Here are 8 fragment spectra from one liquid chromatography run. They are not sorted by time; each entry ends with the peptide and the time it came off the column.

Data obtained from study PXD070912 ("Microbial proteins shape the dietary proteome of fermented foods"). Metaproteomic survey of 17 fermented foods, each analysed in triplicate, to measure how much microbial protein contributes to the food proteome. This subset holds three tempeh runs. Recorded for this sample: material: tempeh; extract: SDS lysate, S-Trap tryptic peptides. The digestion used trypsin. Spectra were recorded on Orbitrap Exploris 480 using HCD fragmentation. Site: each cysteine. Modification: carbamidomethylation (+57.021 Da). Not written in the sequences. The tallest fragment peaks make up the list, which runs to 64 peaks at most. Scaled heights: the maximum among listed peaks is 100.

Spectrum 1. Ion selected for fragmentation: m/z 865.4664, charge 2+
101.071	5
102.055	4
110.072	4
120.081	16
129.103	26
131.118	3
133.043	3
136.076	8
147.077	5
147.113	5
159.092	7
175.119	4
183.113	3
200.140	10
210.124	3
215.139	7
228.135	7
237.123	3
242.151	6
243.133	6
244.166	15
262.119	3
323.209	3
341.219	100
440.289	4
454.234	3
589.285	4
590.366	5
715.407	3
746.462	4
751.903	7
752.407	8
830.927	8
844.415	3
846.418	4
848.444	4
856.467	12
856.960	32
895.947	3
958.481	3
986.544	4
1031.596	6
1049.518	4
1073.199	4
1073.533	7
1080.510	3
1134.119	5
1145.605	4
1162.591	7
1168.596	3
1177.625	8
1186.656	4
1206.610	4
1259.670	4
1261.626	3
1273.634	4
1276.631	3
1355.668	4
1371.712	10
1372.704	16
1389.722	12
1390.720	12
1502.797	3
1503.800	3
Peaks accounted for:
y1+	147.11
y2+	244.17
y3+	341.22
y4+	440.29
y9+	1031.60
y11+	1259.67
y13+	1502.80
y13++	751.90
b2+	228.14
b10++	589.29
b12+	1389.72
y1-H2O+	129.10
y3-H2O+	323.21
b2-H2O+	210.12
b4-NH3+	454.23
b11-NH3+	1273.63
b12-H2O+	1371.71
b12-NH3+	1372.70
a1+	101.07
a2+	200.14
prec-H2O++	856.47
prec-NH3++	856.96
imm. F	120.08
y13++ 13C	752.41
b12+ 13C	1390.72
y13+ 13C	1503.80
Hits:
1) QVKN(deam)NNPFSFLVPPK (95%)
tR = 83.2 min

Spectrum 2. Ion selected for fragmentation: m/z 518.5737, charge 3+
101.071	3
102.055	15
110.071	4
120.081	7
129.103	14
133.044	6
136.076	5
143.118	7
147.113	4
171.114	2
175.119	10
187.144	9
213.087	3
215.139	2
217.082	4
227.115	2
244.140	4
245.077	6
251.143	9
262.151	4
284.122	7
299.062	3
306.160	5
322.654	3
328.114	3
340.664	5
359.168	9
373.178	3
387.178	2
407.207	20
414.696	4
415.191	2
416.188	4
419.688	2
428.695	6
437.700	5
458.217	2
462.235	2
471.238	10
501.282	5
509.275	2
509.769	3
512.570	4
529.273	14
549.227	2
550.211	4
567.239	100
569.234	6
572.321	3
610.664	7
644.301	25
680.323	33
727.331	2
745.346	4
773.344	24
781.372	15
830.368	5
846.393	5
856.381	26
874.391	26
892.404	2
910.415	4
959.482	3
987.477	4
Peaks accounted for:
y1+	175.12
y2+	306.16
y3+	407.21
y4+	567.24
y4++	284.12
y5+	680.32
y5++	340.66
y6+	781.37
y7+	910.42
b2+	244.14
b3+	359.17
b4+	416.19
b5+	529.27
b6+	644.30
b6++	322.65
b7+	773.34
b7++	387.18
b8+	874.39
b8++	437.70
b9+	987.48
y4-H2O+	549.23
y4-NH3+	550.21
y7-H2O+	892.40
b2-NH3+	227.12
b8-H2O+	856.38
b8-H2O++	428.70
a5+	501.28
a7+	745.35
a8+	846.39
a9+	959.48
prec-H2O+++	512.57
int GI-CO	143.12
int GI	171.11
int TI-CO	187.14
int TI	215.14
int DE-CO	217.08
int DE	245.08
imm. E	102.06
imm. C(cam)	133.04
Hits:
1) SRN(deam)GIDETICTMR (99%)
tR = 51.1 min

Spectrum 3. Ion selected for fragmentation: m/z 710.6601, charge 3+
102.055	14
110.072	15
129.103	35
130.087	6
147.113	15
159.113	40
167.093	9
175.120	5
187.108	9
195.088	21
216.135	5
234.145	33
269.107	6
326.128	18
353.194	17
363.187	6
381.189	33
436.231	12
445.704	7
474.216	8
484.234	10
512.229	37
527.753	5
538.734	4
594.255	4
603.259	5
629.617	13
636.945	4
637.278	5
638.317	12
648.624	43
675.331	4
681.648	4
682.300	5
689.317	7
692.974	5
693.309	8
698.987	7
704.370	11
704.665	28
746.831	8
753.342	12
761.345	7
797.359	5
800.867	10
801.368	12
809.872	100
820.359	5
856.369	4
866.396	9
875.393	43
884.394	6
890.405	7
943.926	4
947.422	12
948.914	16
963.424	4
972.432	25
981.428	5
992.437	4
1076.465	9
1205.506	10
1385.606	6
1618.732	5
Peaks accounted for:
y1+	147.11
y2+	234.15
y3+	363.19
y5+	638.32
y6+	753.34
y7+	890.41
y7++	445.70
y8+	947.42
y8++	474.22
y9+	1076.47
y9++	538.73
y10+	1205.51
y10++	603.26
y13++	761.35
y14+	1618.73
y14++	809.87
y15++	875.39
y16++	943.93
y16+++	629.62
y17++	972.43
y17+++	648.62
y18+++	681.65
b2+	187.11
b4+	381.19
b5+	512.23
b8+	797.36
b10++	527.75
b13++	689.32
b14++	746.83
b15++	820.36
b16++	884.39
b17++	948.91
b18++	992.44
y1-H2O+	129.10
y1-NH3+	130.09
y10-H2O++	594.26
y14-H2O++	800.87
y15-H2O++	866.40
y17-H2O++	963.42
a2+	159.11
a3+	216.14
a4+	353.19
a5+	484.23
int GH-CO	167.09
int GH	195.09
int HM	269.11
int GHM	326.13
imm. E	102.06
imm. H	110.07
y14-H2O++ 13C	801.37
Hits:
1) SVGHMPSTKEEGHDFQESK (99%)
tR = 36.3 min

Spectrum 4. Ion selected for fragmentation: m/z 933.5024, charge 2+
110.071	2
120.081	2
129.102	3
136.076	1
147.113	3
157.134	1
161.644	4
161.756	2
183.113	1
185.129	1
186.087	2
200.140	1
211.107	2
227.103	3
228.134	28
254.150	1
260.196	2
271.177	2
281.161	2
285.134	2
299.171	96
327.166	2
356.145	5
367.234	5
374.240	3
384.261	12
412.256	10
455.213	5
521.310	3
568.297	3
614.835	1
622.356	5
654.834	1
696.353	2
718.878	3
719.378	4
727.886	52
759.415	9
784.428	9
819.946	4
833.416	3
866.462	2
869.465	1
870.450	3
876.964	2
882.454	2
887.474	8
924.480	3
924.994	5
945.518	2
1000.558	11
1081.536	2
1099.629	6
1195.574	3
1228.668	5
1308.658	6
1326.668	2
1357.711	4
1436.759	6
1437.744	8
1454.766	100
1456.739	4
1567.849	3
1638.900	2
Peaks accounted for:
y1+	147.11
y2+	260.20
y3+	374.24
y4+	521.31
y5+	622.36
y6+	759.42
y7+	887.47
y8+	1000.56
y9+	1099.63
y10+	1228.67
y10++	614.84
y11+	1357.71
y12+	1454.77
y12++	727.89
y13+	1567.85
y13++	784.43
y14+	1638.90
y14++	819.95
y15++	876.96
b2+	228.13
b3+	299.17
b4+	412.26
b8+	866.46
y1-H2O+	129.10
y7-H2O+	869.47
y7-NH3+	870.45
y12-H2O+	1436.76
y12-NH3+	1437.74
y12-H2O++	718.88
y12-NH3++	719.38
b2-NH3+	211.11
b3-H2O+	281.16
a2+	200.14
a3+	271.18
a4+	384.26
prec-NH3++	924.99
int AL-CO	157.13
int AL	185.13
int NA	186.09
int PE	227.10
int PEE	356.15
int PEEV	455.21
int PEEVI	568.30
int PEEVIQ	696.35
imm. H	110.07
imm. F	120.08
Hits:
1) LNALPEEVIQHTFNLK (90%)
tR = 114.3 min

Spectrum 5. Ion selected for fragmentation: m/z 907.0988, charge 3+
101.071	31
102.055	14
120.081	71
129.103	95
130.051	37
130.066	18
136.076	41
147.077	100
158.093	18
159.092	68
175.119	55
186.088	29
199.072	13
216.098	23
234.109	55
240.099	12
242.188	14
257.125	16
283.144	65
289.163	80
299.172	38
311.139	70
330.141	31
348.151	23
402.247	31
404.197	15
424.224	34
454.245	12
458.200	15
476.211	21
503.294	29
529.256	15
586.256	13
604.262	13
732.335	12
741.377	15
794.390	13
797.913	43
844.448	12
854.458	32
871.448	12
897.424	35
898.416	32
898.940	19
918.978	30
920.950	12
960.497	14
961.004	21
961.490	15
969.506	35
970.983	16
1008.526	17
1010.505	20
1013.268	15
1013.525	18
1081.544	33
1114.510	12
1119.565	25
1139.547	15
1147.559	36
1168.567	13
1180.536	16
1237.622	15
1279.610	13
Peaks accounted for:
y1+	147.08
y2+	234.11
y4+	348.15
y5+	476.21
y6+	604.26
y7+	732.34
y11+	1279.61
y15++	898.94
b2+	311.14
b3+	424.22
b7+	794.39
b10+	1180.54
y1-NH3+	130.05
y2-H2O+	216.10
y4-H2O+	330.14
y5-H2O+	458.20
y6-H2O+	586.26
y20-H2O++	1139.55
a2+	283.14
imm. Q	101.07
imm. E	102.06
imm. F	120.08
imm. Y	136.08
Hits:
1) FYLAGNQEQEFLKYQQQQQGGSQ (99%)
tR = 78.5 min

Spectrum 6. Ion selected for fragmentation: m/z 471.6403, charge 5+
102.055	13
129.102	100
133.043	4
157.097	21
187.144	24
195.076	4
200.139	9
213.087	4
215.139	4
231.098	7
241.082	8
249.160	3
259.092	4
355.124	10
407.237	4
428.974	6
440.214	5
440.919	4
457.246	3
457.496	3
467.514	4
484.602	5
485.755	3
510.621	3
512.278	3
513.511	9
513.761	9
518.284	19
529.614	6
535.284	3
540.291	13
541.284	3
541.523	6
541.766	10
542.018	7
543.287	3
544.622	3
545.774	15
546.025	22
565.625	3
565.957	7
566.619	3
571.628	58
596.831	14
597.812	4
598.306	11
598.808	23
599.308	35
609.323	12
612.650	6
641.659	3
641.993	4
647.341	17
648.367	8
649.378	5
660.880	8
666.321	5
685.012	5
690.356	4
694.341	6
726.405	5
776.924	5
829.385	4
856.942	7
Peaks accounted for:
y7++	407.24
y9++	540.29
y10++	596.83
y11++	660.88
y11+++	440.92
y12++	726.41
y12+++	484.60
y13++	776.92
y13+++	518.28
y14++	856.94
y14+++	571.63
y15+++	609.32
y16+++	647.34
y17+++	690.36
b2+	157.10
a2+	129.10
int EE-CO	231.10
int EE-H2O	241.08
int EE	259.09
imm. E	102.06
imm. C(cam)	133.04
Hits:
1) GVEENICTMKLHENIARPSR (99%)
tR = 48.9 min

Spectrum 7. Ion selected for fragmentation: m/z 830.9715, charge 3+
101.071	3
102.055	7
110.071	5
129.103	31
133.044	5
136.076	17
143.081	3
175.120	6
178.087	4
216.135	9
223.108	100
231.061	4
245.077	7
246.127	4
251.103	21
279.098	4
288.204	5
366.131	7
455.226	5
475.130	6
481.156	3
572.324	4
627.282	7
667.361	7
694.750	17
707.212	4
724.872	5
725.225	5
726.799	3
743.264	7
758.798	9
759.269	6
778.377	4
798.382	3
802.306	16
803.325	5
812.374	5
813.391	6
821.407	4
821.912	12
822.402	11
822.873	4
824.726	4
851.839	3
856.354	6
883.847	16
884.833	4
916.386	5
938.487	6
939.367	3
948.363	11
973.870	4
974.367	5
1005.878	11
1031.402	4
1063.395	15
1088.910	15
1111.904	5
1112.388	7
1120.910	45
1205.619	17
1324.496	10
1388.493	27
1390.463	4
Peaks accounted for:
y1+	175.12
y5+	743.26
y6+	856.35
y10+	1388.49
y10++	694.75
y11++	758.80
y12++	802.31
y13++	883.85
y14++	948.36
y15++	1005.88
y16++	1063.40
y17++	1120.91
b2+	251.10
b3+	366.13
b4+	481.16
b6+	725.23
y10-CH4SO+	1324.50
y11-CH4SO++	726.80
y14-H2O++	939.37
y16-CH4SO++	1031.40
y17-CH4SO++	1088.91
y17-H2O++	1111.90
y17-NH3++	1112.39
b6-H2O+	707.21
a2+	223.11
int SK	216.14
int DD	231.06
int DE	245.08
int YD	279.10
int DDDE	475.13
imm. E	102.06
imm. C(cam)	133.04
imm. Y	136.08
Hits:
1) SYDDDEYSKPCCDLCM(ox)CTR (99%)
tR = 53.4 min

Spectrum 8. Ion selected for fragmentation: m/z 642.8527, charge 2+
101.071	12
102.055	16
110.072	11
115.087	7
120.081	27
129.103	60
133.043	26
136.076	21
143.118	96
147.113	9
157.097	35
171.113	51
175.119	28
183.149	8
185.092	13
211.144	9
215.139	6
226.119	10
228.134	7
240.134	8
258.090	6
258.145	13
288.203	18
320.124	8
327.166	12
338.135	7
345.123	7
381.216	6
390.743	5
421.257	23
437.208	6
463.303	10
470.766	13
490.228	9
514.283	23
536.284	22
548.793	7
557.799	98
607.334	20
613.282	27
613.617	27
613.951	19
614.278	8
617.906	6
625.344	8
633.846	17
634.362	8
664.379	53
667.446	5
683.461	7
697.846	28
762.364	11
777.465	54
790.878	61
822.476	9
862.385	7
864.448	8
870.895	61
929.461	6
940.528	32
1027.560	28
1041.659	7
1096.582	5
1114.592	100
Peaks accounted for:
y1+	175.12
y3+	421.26
y4+	536.28
y5+	664.38
y6+	777.47
y7+	940.53
y7++	470.77
y8+	1027.56
y8++	514.28
y9+	1114.59
y9++	557.80
y10++	607.33
b2+	171.11
b3+	258.15
b8+	864.45
y9-H2O+	1096.58
y9-H2O++	548.79
b3-H2O+	240.13
b4-H2O+	327.17
b5-H2O+	490.23
a2+	143.12
prec-H2O++	633.85
int SSY-H2O	320.12
int SSY	338.14
imm. F	120.08
imm. Y	136.08
Hits:
1) AVSSYIKDVFR (99%)
tR = 63.2 min